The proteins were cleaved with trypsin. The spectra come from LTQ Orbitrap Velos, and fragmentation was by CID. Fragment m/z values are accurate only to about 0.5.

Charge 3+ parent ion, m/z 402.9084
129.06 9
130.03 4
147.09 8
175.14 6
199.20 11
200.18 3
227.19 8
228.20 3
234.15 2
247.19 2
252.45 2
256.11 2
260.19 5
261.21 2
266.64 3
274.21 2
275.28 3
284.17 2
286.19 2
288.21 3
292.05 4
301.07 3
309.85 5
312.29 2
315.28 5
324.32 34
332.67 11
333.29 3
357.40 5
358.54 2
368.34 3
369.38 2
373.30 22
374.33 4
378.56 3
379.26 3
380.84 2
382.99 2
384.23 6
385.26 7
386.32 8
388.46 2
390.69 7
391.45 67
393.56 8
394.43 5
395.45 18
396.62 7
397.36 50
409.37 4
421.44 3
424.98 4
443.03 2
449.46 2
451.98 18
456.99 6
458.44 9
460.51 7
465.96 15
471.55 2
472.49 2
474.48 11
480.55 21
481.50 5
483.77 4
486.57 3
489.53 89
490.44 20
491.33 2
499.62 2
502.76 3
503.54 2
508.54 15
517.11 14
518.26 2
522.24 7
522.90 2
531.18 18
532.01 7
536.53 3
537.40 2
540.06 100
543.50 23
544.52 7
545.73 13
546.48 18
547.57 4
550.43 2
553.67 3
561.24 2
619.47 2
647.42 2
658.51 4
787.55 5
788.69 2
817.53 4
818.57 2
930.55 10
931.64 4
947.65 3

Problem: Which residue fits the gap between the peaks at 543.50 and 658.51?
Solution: The interval measures 115.01 and matches aspartate (D), residue mass 115.03.

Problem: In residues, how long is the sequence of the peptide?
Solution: It has 10 residues.

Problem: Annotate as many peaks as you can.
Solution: y9^2 540.06, parent-H2O^3 397.36, y5 543.50, y3 373.30, b8^2 474.48, b5^2 332.67, b8-NH3 930.55, y8^2 458.44, y1-H2O 129.06, y1 147.09, y5 13C 544.52, y7 787.55, y2 260.19, b8-NH3 13C 931.64, b2 292.05, y3 13C 374.33, y6 658.51, b8 947.65, y7 13C 788.69

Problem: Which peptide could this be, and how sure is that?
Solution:
#1 KYKEDGIILK	99%

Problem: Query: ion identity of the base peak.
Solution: m/z 540.06 represents y9^2, namely the last 9 residues (YKEDGIILK), charge 2+.

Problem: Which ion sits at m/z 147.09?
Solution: m/z 147.09 represents y1, namely the last residue (K), charge 1+.

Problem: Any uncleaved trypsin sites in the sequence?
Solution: 2, namely after K1 and K3.